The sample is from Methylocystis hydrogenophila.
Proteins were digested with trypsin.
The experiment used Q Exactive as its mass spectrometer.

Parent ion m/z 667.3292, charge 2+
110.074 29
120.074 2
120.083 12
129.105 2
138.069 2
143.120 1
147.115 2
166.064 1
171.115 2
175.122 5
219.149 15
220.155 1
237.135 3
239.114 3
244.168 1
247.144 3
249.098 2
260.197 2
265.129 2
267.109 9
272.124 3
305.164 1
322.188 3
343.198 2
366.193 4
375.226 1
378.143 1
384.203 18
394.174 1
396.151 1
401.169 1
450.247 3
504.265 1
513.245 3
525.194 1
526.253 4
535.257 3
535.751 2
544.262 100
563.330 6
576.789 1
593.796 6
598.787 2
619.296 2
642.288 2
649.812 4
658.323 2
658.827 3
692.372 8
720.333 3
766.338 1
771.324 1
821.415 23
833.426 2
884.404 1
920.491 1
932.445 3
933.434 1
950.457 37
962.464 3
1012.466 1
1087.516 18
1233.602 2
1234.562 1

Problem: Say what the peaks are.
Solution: y2 = 322.188; y3 = 450.247; y4 = 563.330; y5 = 692.372; y6 = 821.415; y7 = 950.457; y8 = 1087.516; y8++ = 544.262; y9++ = 593.796; b2 = 247.144; b3 = 384.203; b4 = 513.245; b5 = 642.288; b6 = 771.324; b8 = 1012.466; y2-NH3 = 305.164; y7-H2O = 932.445; y7-NH3 = 933.434; y8-H2O++ = 535.257; y8-NH3++ = 535.751; b3-H2O = 366.193; a2 = 219.149; precursor-H2O++ = 658.323; int. VH = 237.135; int. HE-CO = 239.114; int. HE-H2O = 249.098; int. HE = 267.109; int. HEE-H2O = 378.143; int. HEE = 396.151; int. HEEE = 525.194; immonium H = 110.074; immonium F = 120.083; precursor-H2O++ isotope = 658.827

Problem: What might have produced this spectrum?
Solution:
#1 FVHEEELQFR, confident

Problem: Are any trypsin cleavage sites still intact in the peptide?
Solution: None present.

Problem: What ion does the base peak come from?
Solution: Peak m/z 544.262 -> y8++: the last 8 residues (HEEELQFR), charge 2+.

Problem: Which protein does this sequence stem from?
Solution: DUF1476 domain-containing protein (F7D13_04390, A0ABX6EHA4, Methylocystis rosea), residues 15 to 24; the same sequence is also encoded elsewhere (other genes: 1).

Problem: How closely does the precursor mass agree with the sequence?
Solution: From the calculated m/z, 667.3304, an error of -1.8 ppm follows.